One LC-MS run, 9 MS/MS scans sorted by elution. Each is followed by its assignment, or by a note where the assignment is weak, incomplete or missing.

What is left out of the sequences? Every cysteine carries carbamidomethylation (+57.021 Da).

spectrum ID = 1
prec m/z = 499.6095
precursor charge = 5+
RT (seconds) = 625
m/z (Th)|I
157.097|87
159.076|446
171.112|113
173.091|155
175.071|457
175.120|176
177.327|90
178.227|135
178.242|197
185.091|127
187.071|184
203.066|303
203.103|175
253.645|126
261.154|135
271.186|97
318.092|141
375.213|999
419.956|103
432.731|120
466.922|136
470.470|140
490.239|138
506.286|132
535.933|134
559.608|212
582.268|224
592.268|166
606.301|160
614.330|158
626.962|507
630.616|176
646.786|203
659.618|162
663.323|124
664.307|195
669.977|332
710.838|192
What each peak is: int. DA-CO 159.08; a2 175.07; y1 175.12; int. DA 187.07; b2 203.07; y4^2 253.65; b3 318.09; y6^2 375.21; y7^2 432.73; y8^2 490.24; y4 506.29; y10-H3PO4^2 582.27; y15^3 592.27; y16^3 630.62; y11-H3PO4^2 646.79; y17^3 659.62; y12-H3PO4^2 710.84
Matches:
#1 DSDAESDAGKKES[+79.9663]DDDSRPPHR, fairly confident
Chemical formula: C94H149N32O46P
Mass error: +2.8 ppm
Matched intensity: 55%
Protein match: Microtubule cross-linking factor 3 (Mtcl3, Q6NZL0)

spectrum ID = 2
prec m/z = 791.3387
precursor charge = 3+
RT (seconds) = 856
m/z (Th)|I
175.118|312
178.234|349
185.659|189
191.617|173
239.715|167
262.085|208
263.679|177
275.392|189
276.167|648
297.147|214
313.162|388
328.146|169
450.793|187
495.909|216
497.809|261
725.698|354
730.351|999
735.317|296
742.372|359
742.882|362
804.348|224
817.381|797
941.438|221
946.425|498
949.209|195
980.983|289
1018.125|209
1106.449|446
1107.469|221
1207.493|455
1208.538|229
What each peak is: y1 175.12; int. TC 262.09; y2 276.17; b3-H3PO4 313.16; y6 730.35; b6 735.32; b7-H2O 804.35; y7 817.38; y8 946.43; y9 1106.45; y10 1207.49
Matches:
#1 RSS[+79.9663]PINSQSQTCESPNQDTR, leaning
#2 RS[+79.9663]SPINSQSQTCESPNQDTR, doubtful
Same sequence; the site is what is uncertain.
Protein match: Protein unc-80 homolog (Unc80, Q8BLN6)

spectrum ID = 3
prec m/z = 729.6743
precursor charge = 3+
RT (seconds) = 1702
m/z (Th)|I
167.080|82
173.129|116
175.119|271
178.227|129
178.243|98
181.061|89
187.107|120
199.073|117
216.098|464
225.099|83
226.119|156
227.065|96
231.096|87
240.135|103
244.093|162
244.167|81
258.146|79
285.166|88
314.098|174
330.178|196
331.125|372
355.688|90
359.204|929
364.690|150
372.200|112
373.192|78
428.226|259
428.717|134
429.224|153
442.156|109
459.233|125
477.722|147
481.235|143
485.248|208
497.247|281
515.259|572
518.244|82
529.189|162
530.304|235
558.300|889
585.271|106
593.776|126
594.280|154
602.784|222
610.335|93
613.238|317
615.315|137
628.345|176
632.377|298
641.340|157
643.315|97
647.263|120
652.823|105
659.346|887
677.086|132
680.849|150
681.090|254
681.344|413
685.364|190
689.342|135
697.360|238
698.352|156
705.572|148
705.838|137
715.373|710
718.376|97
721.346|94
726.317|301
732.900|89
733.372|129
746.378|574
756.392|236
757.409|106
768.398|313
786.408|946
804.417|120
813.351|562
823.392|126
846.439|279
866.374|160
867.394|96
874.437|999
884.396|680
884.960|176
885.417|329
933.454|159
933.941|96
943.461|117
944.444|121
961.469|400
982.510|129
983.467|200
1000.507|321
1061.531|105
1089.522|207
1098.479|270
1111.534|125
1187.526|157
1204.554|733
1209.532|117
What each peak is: y1 175.12; int. SV 187.11; int. QS 216.10; int. VAS-H2O 240.14; int. QD 244.09; int. VAS 258.15; b2 285.17; b6^2 330.18; int. SQD 331.13; y3 359.20; b7-H2O^2 364.69; b3 372.20; y4-H3PO4 428.23; b8-H2O^2 428.72; b4 459.23; b9^2 481.24; y5-H3PO4 515.26; a5 530.30; b5 558.30; b11-H2O^2 593.78; b11-H2O^2 iso1 594.28; b11^2 602.78; y5 613.24; y6-H3PO4 628.35; b6-H2O 641.34; b12-H2O^2 643.32; b6 659.35; y7-H3PO4 715.37; y6 726.32; b7 746.38; y8-H3PO4 786.41; y7 813.35; a8 846.44; y8-H2O 866.37; b8 874.44; y8 884.40; b9-H2O 943.46; b9-NH3 944.44; b9 961.47; y9 983.47; y10-H3PO4 1000.51; a10 1061.53; b10 1089.52; y10 1098.48; b11-NH3 1187.53; b11 1204.55; y11-NH3 1209.53
Matches:
#1 RQSSVTSQSQDVASLSS[+79.9663]PSR, fairly confident
Chemical formula: C83H144N29O38P
Mass error: +2.1 ppm
Matched intensity: 66%
Protein match: Calcium-transporting ATPase (Atp2b2, S4R1C4)

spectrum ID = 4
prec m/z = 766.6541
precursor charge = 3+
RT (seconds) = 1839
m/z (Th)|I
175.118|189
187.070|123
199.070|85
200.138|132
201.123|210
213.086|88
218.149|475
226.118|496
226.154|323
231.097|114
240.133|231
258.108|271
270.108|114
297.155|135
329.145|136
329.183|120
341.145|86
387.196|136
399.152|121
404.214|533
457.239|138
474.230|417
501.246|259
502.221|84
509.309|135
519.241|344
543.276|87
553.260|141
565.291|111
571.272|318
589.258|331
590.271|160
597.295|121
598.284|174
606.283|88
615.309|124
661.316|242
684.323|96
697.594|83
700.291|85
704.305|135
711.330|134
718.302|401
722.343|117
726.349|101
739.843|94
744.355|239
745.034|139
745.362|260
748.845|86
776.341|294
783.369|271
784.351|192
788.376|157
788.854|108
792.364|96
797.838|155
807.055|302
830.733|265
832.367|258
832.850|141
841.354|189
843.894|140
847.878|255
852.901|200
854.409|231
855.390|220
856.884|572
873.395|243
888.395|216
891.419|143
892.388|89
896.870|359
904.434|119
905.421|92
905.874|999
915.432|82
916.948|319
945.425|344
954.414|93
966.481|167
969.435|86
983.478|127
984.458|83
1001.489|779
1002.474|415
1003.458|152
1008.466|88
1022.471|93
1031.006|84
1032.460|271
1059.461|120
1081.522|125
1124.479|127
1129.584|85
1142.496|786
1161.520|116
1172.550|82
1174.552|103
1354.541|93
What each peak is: y1 175.12; a2 201.12; y3 387.20; y4 474.23; y5 589.26; y6-H2O 700.29; y6 718.30; y8 888.40; y9 945.43; y10 1032.46; y11 1161.52
Matches:
#1 DLKGPS[+79.9663]SQEDESGGLEDSPDR, tentative
#2 DLKGPSS[+79.9663]QEDESGGLEDSPDR, tentative
Same sequence; the site is what is uncertain.
Protein match: Band 4.1-like protein 1 (Epb41l1, Q9Z2H5)

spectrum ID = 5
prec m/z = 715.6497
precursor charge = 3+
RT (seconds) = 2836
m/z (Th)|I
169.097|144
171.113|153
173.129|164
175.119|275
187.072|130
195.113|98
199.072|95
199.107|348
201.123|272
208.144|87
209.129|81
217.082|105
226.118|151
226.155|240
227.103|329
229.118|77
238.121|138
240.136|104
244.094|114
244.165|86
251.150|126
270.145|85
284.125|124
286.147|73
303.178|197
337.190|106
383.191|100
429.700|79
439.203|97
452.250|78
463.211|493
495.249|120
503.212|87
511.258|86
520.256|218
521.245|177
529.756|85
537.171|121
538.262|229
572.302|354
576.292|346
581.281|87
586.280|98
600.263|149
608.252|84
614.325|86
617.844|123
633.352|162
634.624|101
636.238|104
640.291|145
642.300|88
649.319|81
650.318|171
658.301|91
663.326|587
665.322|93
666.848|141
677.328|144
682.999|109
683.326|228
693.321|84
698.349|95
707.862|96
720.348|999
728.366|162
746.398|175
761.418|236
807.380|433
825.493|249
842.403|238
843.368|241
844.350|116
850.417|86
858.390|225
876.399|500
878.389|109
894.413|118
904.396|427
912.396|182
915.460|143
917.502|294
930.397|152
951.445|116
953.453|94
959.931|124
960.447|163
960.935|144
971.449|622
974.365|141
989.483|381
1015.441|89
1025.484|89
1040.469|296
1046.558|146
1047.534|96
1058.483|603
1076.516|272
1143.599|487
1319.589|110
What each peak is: int. SL-CO 173.13; y1 175.12; int. EG 187.07; int. PP 195.11; int. ES-H2O 199.07; int. PE-CO 199.11; int. SL 201.12; b2-H2O 208.14; b2-NH3 209.13; int. ES 217.08; b2 226.16; int. PE 227.10; int. EGG 244.09; y2-NH3 286.15; y2 303.18; b4 452.25; y3 463.21; y9-H3PO4^2 495.25; int. PEFE 503.21; y4 576.29; b11^2 586.28; int. PPEFE 600.26; y16^3 608.25; y5 663.33; precursor-H3PO4^3 683.00; y6 720.35; b6 728.37; y7 807.38; b8 842.40; y8-H3PO4 876.40; y18-H3PO4^2 959.93; b9 971.45; y8 974.37; y9-H3PO4 989.48; b10-H2O 1040.47; b10 1058.48; y10-H3PO4 1076.52; y13-H3PO4 1319.59
Matches:
#1 KPPEFEGGESLS[+79.9663]SGSLCQR, confident
Chemical formula: C86H138N25O35PS
Mass error: +1.3 ppm
Matched intensity: 51%
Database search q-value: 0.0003
Protein match: Serine/threonine-protein kinase MARK1 (Mark1, Q8VHJ5)

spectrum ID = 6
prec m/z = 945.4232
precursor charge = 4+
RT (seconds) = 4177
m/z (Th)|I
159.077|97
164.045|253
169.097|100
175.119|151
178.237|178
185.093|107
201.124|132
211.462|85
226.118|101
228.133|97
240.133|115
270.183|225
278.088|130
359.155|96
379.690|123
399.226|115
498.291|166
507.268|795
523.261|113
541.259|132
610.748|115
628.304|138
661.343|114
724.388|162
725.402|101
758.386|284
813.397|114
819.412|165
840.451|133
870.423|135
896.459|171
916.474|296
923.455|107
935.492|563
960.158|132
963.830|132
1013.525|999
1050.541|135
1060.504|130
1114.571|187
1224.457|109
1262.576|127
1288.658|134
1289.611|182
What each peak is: nothing assigned
Matches: unknown

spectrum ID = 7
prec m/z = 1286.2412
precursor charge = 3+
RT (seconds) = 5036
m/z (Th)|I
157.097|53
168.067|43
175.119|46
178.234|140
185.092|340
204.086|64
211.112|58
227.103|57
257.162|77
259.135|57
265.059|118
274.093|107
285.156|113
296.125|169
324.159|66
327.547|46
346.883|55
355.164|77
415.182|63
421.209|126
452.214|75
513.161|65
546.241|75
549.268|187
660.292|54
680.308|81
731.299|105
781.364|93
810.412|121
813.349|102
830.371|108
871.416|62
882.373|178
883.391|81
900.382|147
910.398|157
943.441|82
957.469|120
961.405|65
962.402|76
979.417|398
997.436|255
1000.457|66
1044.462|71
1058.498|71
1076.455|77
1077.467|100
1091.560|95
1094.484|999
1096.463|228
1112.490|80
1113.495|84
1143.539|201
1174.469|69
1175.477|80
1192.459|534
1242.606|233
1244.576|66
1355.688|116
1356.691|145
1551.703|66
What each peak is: b2 157.10; y2-H3PO4 185.09; int. EP 227.10; a4 257.16; y2-H2O 265.06; b4 285.16; y4-H3PO4 415.18; int. EPPP 421.21; int. PPEQ 452.21; y4 513.16; int. PPPEQ 549.27; int. PPPEQM 680.31; b10 810.41; y8-H3PO4 900.38; b11 957.47; y9-H3PO4 997.44; y10-H3PO4 1094.48; b13 1143.54; y10-H2O 1174.47; y10-H2O iso1 1175.48; y10 1192.46; b14 1242.61; b15 1355.69; b15 iso1 1356.69
Matches:
#1 VGGAKPAGGDFGEVLNSTANATSTMTTEPPPEQMTES[+79.9663]P, fairly confident
Chemical formula: C158H251N42O64PS2
Mass error: +4.2 ppm
Matched intensity: 55%
Protein match: Tumor protein D52 (Tpd52, Q62393)

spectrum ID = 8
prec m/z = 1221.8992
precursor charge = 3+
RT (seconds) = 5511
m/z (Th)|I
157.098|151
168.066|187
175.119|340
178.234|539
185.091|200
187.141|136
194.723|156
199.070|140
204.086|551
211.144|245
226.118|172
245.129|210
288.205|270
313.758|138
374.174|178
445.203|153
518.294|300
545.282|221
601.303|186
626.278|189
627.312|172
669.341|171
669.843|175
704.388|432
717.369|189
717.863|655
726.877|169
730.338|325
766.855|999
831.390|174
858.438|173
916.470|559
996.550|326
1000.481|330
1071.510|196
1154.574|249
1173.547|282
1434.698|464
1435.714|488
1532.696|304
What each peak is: int. GV 157.10; y1 175.12; int. PS 185.09; int. LP 211.14; int. PF 245.13; y2 288.21; int. PFE 374.17; y4 518.29; b5 545.28; y11^2 626.28; b6-NH3 627.31; y13-H3PO4^2 669.34; y13-H3PO4^2 iso1 669.84; y6 704.39; y14-H3PO4^2 717.86; y14^2 766.86; y15^2 831.39; y8 916.47; y14-H3PO4 1434.70; y14 1532.70
Matches:
#1 QVMSVVQDEESGLPFEAGVEPPSPAS[+79.9663]PDSVTELR, leaning
#2 QVMSVVQDEESGLPFEAGVEPPS[+79.9663]PASPDSVTELR, doubtful
Same sequence; the site is what is uncertain.
Protein match: Protein Niban 2 (Niban2, Q8R1F1)

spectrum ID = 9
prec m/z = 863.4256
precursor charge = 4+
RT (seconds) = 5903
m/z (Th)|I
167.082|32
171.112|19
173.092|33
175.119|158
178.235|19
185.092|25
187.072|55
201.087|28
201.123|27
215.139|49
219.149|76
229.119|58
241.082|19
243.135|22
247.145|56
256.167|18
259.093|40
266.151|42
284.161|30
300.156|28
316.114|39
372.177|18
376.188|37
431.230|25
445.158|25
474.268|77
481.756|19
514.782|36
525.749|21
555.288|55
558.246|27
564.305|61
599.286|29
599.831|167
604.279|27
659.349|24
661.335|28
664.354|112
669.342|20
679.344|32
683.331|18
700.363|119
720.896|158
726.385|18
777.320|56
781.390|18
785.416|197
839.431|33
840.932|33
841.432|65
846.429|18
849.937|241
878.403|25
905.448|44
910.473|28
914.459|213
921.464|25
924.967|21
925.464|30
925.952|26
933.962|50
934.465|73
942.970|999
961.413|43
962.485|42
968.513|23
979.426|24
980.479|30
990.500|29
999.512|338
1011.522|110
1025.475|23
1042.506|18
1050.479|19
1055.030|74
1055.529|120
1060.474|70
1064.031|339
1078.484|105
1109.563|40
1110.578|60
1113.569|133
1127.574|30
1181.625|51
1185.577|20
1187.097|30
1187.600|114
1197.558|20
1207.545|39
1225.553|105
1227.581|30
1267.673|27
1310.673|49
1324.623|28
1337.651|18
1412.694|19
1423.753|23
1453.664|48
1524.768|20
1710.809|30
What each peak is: int. PS-H2O 167.08; int. LG 171.11; a2 173.09; y1 175.12; int. PS 185.09; int. GE 187.07; b2 201.09; int. VT 201.12; int. EL-CO 215.14; int. VF-CO 219.15; int. VE 229.12; int. EE-H2O 241.08; int. EL 243.14; int. VF 247.15; int. EE 259.09; int. PSV-H2O 266.15; int. PSV 284.16; int. ELG 300.16; int. GEE 316.11; int. EEL 372.18; int. FVE 376.19; int. PSVF 431.23; int. GEEE 445.16; y4 474.27; y9^2 514.78; y11^2 599.83; b11-H2O^2 604.28; y12^2 664.35; y6-NH3 683.33; y6 700.36; y13^2 720.90; b7-H2O 777.32; y14^2 785.42; y7-NH3 839.43; y15-H2O^2 840.93; y15-NH3^2 841.43; y15^2 849.94; y16-H2O^2 905.45; y8-NH3 910.47; y16^2 914.46; y17-H2O^2 933.96; y17-NH3^2 934.47; y17^2 942.97; y18-H2O^2 990.50; y18^2 999.51; y9-NH3 1011.52; y19-H2O^2 1055.03; y19-NH3^2 1055.53; b10-H2O 1060.47; y19^2 1064.03; b10 1078.48; y20^2 1113.57; b11-H3PO4 1127.57; y11-NH3 1181.63; y21^2 1187.10; a11 1197.56; b11-H2O 1207.55; b11 1225.55; y12-NH3 1310.67; b12 1324.62; y13-NH3 1423.75; b13 1453.66
Matches:
#1 AEKTS[+79.9663]PTPSVFVELGEEELEAVTARPEAVER, leaning
#2 AEKT[+79.9663]SPTPSVFVELGEEELEAVTARPEAVER, doubtful
#3 AEKTSPT[+79.9663]PSVFVELGEEELEAVTARPEAVER, doubtful
Same sequence; the site is what is uncertain.
Protein match: Bcl-2-like protein 13 (Bcl2l13, P59017)

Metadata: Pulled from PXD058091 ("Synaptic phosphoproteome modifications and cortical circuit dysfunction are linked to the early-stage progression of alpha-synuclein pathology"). The sample under study is from Mus musculus. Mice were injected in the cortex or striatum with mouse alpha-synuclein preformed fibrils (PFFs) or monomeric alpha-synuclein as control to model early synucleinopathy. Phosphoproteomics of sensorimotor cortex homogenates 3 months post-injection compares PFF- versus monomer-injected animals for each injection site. Sample details: strain: C57; material: sensorimotor cortex homogenate; treatment: monomeric alpha-synuclein (control); time: 3 months post-injection; extract: phosphopeptide enrichment (PolyMAC). The digestion used trypsin. Fragmentation: HCD; instrument: Orbitrap Fusion Lumos.